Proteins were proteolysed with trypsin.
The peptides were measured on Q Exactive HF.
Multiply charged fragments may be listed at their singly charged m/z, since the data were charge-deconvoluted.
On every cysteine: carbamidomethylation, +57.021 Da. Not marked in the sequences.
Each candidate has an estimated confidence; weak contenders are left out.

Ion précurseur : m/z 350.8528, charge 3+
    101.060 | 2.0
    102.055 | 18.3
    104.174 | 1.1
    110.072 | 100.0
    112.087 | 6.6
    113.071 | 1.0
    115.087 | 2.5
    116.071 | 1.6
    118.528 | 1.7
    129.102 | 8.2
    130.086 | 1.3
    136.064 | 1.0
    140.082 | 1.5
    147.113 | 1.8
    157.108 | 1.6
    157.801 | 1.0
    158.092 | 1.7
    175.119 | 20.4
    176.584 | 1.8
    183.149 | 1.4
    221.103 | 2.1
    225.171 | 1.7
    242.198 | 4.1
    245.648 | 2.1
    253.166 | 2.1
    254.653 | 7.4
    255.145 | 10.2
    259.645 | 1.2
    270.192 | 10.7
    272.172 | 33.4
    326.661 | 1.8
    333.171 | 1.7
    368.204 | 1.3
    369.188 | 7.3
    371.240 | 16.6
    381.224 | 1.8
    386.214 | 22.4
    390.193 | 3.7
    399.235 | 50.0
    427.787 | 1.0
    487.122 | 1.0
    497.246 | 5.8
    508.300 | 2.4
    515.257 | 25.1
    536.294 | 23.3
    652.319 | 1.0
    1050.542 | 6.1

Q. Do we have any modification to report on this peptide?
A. No, none.

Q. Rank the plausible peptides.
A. {"RLEHENPR": "high, 99%"}

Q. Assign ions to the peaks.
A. {"110.072": "imm H", "399.235": "b3", "272.172": "y2", "515.257": "y4", "536.294": "b4", "386.214": "y3", "175.119": "y1", "102.055": "imm E", "371.240": "a3", "270.192": "b2", "255.145": "y2-NH3", "369.188": "y3-NH3", "112.087": "imm R-NH3", "1050.542": "parent", "497.246": "y4-H2O", "242.198": "a2", "390.193": "b6(2+)", "508.300": "a4", "253.166": "b2-NH3", "381.224": "b3-H2O", "326.661": "y5(2+)", "333.171": "b5(2+)", "158.092": "y1-NH3", "157.108": "y1-H2O", "368.204": "y3-H2O", "259.645": "b4-H2O(2+)", "652.319": "y5"}

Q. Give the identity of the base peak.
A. The peak at m/z 110.072 is assigned to imm H, which represents the immonium ion of histidine.

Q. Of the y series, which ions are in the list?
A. y1, y2, y3, y4 and y5.

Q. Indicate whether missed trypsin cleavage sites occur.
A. Missed sites: 1, after R1.